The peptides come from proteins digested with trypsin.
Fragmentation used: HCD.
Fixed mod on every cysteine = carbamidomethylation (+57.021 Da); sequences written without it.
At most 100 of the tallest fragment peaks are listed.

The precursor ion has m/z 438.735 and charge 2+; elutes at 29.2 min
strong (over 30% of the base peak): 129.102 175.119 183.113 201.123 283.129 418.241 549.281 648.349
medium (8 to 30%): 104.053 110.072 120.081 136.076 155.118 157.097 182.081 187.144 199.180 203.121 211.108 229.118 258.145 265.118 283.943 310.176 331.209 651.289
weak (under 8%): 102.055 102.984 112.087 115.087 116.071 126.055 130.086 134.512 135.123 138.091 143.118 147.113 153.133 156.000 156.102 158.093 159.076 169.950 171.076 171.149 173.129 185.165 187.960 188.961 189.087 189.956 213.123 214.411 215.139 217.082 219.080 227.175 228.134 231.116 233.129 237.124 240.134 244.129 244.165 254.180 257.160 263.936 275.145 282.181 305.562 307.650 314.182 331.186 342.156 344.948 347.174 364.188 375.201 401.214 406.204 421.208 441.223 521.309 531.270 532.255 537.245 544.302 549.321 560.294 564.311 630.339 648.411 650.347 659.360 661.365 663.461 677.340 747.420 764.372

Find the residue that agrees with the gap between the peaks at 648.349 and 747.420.
Gap: 99.071 | Match: valine (V) | Residue mass: 99.068

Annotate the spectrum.
175.119 -> y(1) +R | 331.209 -> y(3) +GV | 418.241 -> y(4) +S | 549.281 -> y(5) +M | 275.145 -> y(5)²⁺ | 648.349 -> y(6) +V | 747.420 -> y(7) +V | 229.118 -> b(2) +EV | 158.093 -> y(1)-NH3 | 257.160 -> y(2)-NH3 | 314.182 -> y(3)-NH3 | 401.214 -> y(4)-NH3 | 531.270 -> y(5)-H2O | 532.255 -> y(5)-NH3 | 630.339 -> y(6)-H2O | 211.108 -> b(2)-H2O | 310.176 -> b(3)-H2O | 102.055 -> a(1) | 201.123 -> a(2) | 129.102 -> GV-CO internal | 157.097 -> GV internal | 203.121 -> VM-CO internal | 219.080 -> MS internal | 231.116 -> VM internal | 244.129 -> SGV internal | 104.053 -> imm. M | 112.087 -> imm. R-NH3

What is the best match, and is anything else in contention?
EVVMSGVR (confident)

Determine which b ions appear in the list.
b2.

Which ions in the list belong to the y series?
y1, y3, y4, y5, y6 and y7.

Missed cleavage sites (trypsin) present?
No missed cleavages.

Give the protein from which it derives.
Lysyl oxidase homolog 3 (Loxl3, Q9Z175), residues 485 to 492 (shared; other genes: 1).